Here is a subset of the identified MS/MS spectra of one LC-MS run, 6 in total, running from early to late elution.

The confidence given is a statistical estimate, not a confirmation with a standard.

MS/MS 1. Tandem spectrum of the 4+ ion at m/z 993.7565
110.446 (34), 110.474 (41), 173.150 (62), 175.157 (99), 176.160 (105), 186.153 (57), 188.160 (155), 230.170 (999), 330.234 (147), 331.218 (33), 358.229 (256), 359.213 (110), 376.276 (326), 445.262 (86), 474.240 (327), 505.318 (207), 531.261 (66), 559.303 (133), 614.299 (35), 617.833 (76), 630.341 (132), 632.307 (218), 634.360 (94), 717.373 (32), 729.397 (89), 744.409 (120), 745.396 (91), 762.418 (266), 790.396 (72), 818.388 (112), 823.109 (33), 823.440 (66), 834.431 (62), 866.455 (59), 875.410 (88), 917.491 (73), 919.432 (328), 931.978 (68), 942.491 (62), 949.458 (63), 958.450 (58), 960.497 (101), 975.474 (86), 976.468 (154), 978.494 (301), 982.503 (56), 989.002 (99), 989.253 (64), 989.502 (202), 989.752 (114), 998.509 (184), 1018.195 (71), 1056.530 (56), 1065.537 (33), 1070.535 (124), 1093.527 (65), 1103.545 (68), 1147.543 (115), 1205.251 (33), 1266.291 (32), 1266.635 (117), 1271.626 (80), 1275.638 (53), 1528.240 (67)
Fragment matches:
ion	m/z
whole tag	230.170
a1	330.234
b1	358.229
y1	376.276
b2	445.262
y2	505.318
b3	559.303
b4	630.341
y3	634.360
b5	717.373
y4-H2O	744.409
y4-NH3	745.396
y4	762.418
y15^3	823.109
y15^3+i	823.440
b7	919.432
y12-NH3^2	931.978
y6	978.494
y13-NH3^2	982.503
precursor-H2O^4	989.002
precursor-NH3^4	989.253
precursor-NH3^4+i	989.502
precursor-NH3^4+2i	989.752
b21^3	998.509
y20^3	1018.195
y21^3	1056.530
b23^3	1070.535
y7	1093.527
b16^2	1103.545
b9	1147.543
Plausible peptides:
  [+229.1629]-QSNASSDVEVEEK[+229.1629]ETNVSK[+229.1629]EDTDQEEK[+229.1629] as its M+1 isotope: 98%
Bond coverage: 16 of 26 | Protein's organism: Mus musculus | Order not shown by the fragments: V8-E9, V10-E12, K13-N16, V17-E20, T22-D23

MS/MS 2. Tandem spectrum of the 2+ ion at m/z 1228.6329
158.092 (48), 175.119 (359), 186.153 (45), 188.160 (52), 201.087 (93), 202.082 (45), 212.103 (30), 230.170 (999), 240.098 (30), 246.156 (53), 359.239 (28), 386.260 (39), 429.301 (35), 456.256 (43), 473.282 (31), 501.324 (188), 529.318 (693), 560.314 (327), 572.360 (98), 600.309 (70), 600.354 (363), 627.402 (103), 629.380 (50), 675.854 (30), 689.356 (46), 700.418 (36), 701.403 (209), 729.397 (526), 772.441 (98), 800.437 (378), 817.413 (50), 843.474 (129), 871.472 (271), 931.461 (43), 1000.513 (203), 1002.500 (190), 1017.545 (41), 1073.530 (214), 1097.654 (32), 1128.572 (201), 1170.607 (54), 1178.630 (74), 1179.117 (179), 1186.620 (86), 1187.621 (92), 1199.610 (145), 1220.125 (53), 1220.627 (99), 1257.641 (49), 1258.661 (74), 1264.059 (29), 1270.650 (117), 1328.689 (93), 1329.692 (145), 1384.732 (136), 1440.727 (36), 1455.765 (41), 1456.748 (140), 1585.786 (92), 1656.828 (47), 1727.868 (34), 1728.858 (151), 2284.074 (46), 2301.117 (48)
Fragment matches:
ion	m/z
y1-NH3	158.092
y1	175.119
internal AE	201.087
internal SN	202.082
whole tag	230.170
y2	246.156
y3	359.239
y4-NH3	456.256
y4	473.282
a2	501.324
b2	529.318
y5	560.314
a3	572.360
b3	600.354
y6	689.356
a4	701.403
b4	729.397
a5	772.441
b5	800.437
y7	817.413
a6	843.474
b6	871.472
y8	931.461
b7	1000.513
y9	1002.500
y10	1073.530
b8	1128.572
y11	1186.620
y11+i	1187.621
b9	1199.610
precursor-NH3^2	1220.125
precursor-NH3^2+i	1220.627
y12	1257.641
b10	1270.650
y13	1328.689
y13+i	1329.692
y14	1456.748
y15	1585.786
y16	1656.828
y17	1727.868
Plausible peptides:
  [+229.1629]-AK[+100.0160]AEAAEQAALAANQESNIAR: 90%
Error: +0.3 ppm | Bond coverage: 19 of 20 | Protein's organism: Mus musculus | Order not shown by the fragments: A1-K2

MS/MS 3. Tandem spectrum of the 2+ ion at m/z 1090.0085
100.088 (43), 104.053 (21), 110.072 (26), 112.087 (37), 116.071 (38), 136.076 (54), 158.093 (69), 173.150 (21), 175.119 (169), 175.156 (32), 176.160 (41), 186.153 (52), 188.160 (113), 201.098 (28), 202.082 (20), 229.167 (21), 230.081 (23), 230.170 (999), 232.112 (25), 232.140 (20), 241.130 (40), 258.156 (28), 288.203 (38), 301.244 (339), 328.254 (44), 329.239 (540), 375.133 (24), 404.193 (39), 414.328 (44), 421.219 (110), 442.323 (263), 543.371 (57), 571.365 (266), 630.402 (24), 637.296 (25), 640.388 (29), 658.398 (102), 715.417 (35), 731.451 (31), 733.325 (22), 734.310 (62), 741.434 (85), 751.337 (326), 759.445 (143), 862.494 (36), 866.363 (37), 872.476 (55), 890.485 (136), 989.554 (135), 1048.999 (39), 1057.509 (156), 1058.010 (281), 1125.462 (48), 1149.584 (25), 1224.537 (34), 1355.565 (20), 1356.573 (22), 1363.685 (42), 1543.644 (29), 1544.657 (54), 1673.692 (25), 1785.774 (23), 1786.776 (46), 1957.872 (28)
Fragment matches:
ion	m/z
Imm-M	104.053
Imm-R-NH3	112.087
Imm-Y	136.076
y1-NH3	158.093
y1	175.119
internal NS	202.082
whole tag	230.170
y2-CH4SO	258.156
a1	301.244
b1	329.239
internal C[+57.0215]VD	375.133
a2	414.328
y3-CH4SO	421.219
b2	442.323
a3	543.371
b3	571.365
a4	630.402
y5-CH4SO	637.296
b4-H2O	640.388
b4	658.398
a5	731.451
b5-H2O	741.434
y6-CH4SO	751.337
b5	759.445
a6	862.494
y7-CH4SO	866.363
b6-H2O	872.476
b6	890.485
b7	989.554
precursor-CH4SO^2	1057.509
precursor-CH4SO^2+i	1058.010
y9-CH4SO	1125.462
b8	1149.584
y10-CH4SO	1224.537
y11-CH4SO	1355.565
y11-CH4SO+i	1356.573
b10	1363.685
y13-CH4SO	1543.644
y13-CH4SO+i	1544.657
y15-CH4SO	1785.774
y15-CH4SO+i	1786.776
Plausible peptides:
  [+229.1629]-VLESTMVC[+57.0215]VDNSEYM[+15.9949]R as its M+1 isotope: 99%
Bond coverage: 10 of 15 | Protein's organism: Mus musculus | Order not shown by the fragments: V9-D10, N11-M15

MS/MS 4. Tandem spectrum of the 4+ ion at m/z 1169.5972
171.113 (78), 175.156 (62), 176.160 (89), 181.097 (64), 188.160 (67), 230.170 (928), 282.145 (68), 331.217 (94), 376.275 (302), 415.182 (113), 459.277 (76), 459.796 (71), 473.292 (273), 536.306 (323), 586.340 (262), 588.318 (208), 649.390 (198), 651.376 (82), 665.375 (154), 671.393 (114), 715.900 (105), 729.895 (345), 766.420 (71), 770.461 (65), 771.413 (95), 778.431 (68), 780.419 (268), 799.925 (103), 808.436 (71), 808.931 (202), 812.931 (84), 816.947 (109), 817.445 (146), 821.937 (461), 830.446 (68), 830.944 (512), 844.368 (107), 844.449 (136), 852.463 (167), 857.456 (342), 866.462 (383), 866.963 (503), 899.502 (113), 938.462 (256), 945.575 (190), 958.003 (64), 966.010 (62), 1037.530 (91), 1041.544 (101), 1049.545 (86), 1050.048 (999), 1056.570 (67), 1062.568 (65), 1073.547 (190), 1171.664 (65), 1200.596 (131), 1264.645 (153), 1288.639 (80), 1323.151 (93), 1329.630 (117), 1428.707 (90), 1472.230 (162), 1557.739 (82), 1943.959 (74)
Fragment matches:
ion	m/z
internal LG	171.113
whole tag	230.170
b1	331.217
y1	376.275
internal PTTN[+0.9840]	415.182
b2	459.277
b4^2	473.292
y2	536.306
b6^2	586.340
b3	588.318
y3	649.390
b8^2	665.375
internal PSK[+229.1629]E	671.393
b9^2	729.895
internal PSK[+229.1629]EV	770.461
b10-H2O^2	771.413
y4	778.431
b10^2	780.419
b11-H2O^2	821.937
b11^2	830.944
b12-H2O^2	857.456
b12^2	866.462
b12^2+i	866.963
internal PSK[+229.1629]EVE	899.502
y5	938.462
b4	945.575
y11^2	958.003
y6	1037.530
y13-NH3^2	1041.544
y13^2	1050.048
b16^2	1073.547
b6	1171.664
y7	1200.596
y18^2	1264.645
y8	1329.630
y9	1428.707
y10	1557.739
Plausible peptides:
  [+229.1629]-TQEK[+229.1629]PEGTETTAPTTN[+0.9840]GSLGDPSK[+229.1629]EVEYVC[+57.0215]ELC[+57.0215]K[+229.1629] as its M+2 isotope: 90%
Bond coverage: 23 of 33 | Protein's organism: Mus musculus | Order not shown by the fragments: P5-E6, G7-T8, P13-N16, G17-D21, P22-S23

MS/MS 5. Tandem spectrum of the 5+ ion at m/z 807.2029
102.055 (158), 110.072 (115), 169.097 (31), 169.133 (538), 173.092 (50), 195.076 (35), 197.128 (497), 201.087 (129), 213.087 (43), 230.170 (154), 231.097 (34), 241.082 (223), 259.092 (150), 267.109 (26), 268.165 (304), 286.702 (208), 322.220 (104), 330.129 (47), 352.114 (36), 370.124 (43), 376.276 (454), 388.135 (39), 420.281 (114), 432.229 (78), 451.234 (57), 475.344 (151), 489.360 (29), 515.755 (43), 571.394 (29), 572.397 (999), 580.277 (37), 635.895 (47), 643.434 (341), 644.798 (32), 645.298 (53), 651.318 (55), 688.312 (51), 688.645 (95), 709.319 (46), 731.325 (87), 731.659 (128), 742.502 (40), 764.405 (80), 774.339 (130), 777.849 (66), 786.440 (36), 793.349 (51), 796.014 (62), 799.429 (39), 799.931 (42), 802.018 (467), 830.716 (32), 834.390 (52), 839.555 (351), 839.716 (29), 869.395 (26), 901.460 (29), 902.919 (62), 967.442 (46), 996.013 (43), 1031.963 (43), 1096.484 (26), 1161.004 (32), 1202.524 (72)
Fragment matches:
ion	m/z
Imm-E	102.055
Imm-H	110.072
internal AP	169.097
internal VP-CO	169.133
internal AE-CO	173.092
internal VP	197.128
internal AE	201.087
internal ET-H2O	213.087
whole tag	230.170
internal ET	231.097
internal EE-H2O	241.082
internal EE	259.092
internal HE	267.109
internal PVA	268.165
y3^2	286.702
y4^2	322.220
internal AEE	330.129
internal EEE-H2O	370.124
y1	376.276
internal EEE	388.135
y6^2	420.281
b5^2	451.234
y2	475.344
b6^2	515.755
y3	572.397
b7^2	580.277
y4	643.434
b8^2	644.798
b13^3	645.298
b3	651.318
b14^3	688.312
b14^3+i	688.645
b9^2	709.319
b15^3	731.325
b15^3+i	731.659
y5	742.502
b4	764.405
b16^3	774.339
b10^2	777.849
b11^2	834.390
y6	839.555
b19^3	869.395
b5	901.460
b12^2	902.919
b13^2	967.442
b14^2	1031.963
b15^2	1096.484
b16^2	1161.004
b17-H2O^2	1202.524
Plausible peptides:
  [+229.1629]-EEYIHEEEEHLHEEEETIAEEEVVPVAPVK[+229.1629] as its M+2 isotope: 99%
Bond coverage: 21 of 29 | Protein's organism: Mus musculus | Order not shown by the fragments: E1-Y3, T17-A19, E20-V24

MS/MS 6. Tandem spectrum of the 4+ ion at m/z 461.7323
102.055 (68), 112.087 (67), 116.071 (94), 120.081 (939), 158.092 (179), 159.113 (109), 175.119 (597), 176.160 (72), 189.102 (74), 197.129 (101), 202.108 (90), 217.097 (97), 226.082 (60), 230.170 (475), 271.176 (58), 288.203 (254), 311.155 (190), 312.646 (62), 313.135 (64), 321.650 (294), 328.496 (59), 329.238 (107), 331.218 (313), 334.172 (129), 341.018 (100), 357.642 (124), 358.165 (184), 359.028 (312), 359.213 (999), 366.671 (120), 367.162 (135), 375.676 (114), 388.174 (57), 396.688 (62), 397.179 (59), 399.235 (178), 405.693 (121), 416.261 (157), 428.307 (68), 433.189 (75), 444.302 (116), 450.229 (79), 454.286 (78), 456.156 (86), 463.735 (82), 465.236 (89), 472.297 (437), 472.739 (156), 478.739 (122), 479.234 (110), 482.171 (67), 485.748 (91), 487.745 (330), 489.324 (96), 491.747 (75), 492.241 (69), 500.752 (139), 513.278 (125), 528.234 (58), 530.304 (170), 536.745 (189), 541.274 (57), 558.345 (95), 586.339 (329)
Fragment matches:
ion	m/z
Imm-E	102.055
Imm-R-NH3	112.087
Imm-F	120.081
y1-NH3	158.092
y1	175.119
whole tag	230.170
y2-NH3	271.176
y2	288.203
a1	331.218
b1	359.213
y6-H2O^2	396.688
y6-NH3^2	397.179
y3-NH3	399.235
y6^2	405.693
y3	416.261
a2	444.302
b2-H2O	454.286
b2	472.297
y4-NH3	513.278
y4	530.304
a3	558.345
b3	586.339
Plausible peptides:
  [+229.1629]-ELNFSVDEINQIR, carrying a calcium ion in place of two protons (+37.947 Da) at an undetermined site: 90%
Protein's organism: Mus musculus

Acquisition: The sample under study is from Mus musculus. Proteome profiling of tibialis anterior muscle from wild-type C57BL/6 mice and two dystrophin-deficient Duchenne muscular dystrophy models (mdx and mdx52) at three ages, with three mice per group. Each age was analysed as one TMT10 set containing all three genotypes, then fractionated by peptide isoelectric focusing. Recorded for this sample: strain: C57BL/6 background; material: tibialis anterior muscle; health: mixed: healthy and Duchenne muscular dystrophy models; time: 16 weeks of age; multiplexed genotypes: wild type, mdx, mdx52 (3 mice each); fraction: IEF fraction 22. Enzyme: trypsin. Precursors were fragmented using HCD; instrument: Q Exactive.